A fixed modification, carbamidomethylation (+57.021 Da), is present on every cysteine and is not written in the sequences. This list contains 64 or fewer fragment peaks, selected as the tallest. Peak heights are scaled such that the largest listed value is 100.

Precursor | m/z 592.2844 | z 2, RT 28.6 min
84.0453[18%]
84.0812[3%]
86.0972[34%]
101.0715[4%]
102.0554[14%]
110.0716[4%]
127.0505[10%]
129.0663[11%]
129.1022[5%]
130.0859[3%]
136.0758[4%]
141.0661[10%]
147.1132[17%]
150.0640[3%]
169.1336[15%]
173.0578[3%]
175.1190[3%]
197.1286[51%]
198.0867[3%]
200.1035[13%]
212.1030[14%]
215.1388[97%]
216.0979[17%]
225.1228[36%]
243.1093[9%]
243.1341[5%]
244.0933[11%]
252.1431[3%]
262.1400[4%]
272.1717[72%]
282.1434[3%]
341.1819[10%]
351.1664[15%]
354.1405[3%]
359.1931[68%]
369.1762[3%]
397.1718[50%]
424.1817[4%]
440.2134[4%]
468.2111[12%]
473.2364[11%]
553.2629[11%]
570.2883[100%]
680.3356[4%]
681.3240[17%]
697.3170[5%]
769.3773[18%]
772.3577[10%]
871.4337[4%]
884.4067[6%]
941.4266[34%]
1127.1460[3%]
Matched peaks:
84.0453 → imm. E-18
84.0812 → imm. K-17
86.0972 → imm. L/I
101.0715 → imm. Q
102.0554 → a1
129.1022 → y1-18
130.0859 → y1-17
147.1132 → y1
173.0578 → int GD
200.1035 → int AQ
212.1030 → int PN
215.1388 → a2
225.1228 → b2-18
243.1341 → b2
244.0933 → int GDA
262.1400 → y2
282.1434 → b3-18
341.1819 → y3-18
359.1931 → y3
397.1718 → b4-18
424.1817 → int PNPD
468.2111 → b5-18
473.2364 → y4
553.2629 → y5-17
570.2883 → y5
680.3356 → y6-18
681.3240 → y6-17
769.3773 → y7
884.4067 → y8
941.4266 → y9
Best hit: ELGDAQPNPDK (99%)
Modified residues: none
Molecular formula: C49H78N14O20
Error: +2.2 ppm
Share of listed intensity explained: 71%
Protein's organism: Homo sapiens
Observed mass: 1182.554 Da
Order not fixed by the main ion series: E1-L2, A5-Q6

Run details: Organism(s): Homo sapiens. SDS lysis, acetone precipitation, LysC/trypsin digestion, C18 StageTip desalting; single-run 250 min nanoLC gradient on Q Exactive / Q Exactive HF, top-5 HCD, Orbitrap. Experimental condition: material: cell line; strain: OVKATE. How were the ions fragmented? By HCD.